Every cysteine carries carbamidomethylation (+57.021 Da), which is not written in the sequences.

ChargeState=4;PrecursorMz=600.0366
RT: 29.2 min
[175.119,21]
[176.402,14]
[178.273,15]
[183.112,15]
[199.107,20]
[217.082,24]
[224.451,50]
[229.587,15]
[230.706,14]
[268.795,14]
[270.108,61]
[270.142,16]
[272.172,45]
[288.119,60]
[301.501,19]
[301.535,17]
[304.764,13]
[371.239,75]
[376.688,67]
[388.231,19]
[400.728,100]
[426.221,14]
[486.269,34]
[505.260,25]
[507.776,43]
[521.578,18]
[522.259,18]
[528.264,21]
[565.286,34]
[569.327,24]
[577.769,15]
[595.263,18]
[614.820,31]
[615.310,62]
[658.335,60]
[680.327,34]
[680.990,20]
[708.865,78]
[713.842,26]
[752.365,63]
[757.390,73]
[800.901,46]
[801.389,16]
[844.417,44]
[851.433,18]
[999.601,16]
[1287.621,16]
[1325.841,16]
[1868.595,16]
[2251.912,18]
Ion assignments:
175.119,y1+
270.108,b3-H2O+
272.172,y2+
288.119,b3+
371.239,y3+
376.688,y6++
426.221,y7++
486.269,y4+
521.578,y13+++
615.310,y5+
680.327,y18+++
752.365,y6+
851.433,y7+
Hits: {"ATDAPGKGHHWGMEAVHEDVPR": "90%"}
Modifications: none
Molecular formula: C103H153N33O32S
Error: +3.9 ppm
Matched intensity: 36%
Species: Streptomyces peucetius
Neutral mass: 2396.117 Da
Order not shown by the fragments: A1-D3, P5-H9, H10-A15

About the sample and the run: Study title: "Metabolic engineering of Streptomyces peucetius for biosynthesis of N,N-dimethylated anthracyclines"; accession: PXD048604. The origin of the sample is Streptomyces peucetius subsp. caesius. Biomass lysed in SDS buffer, chloroform-methanol precipitation, RapiGest, DTT/iodoacetamide, trypsin digestion, StageTip C18 desalting; nanoLC (HSS T3 C18) on Q Exactive HF, positive DDA, MaxQuant LFQ. For digestion, trypsin was used. MS instrument: Q Exactive HF | fragmentation: HCD.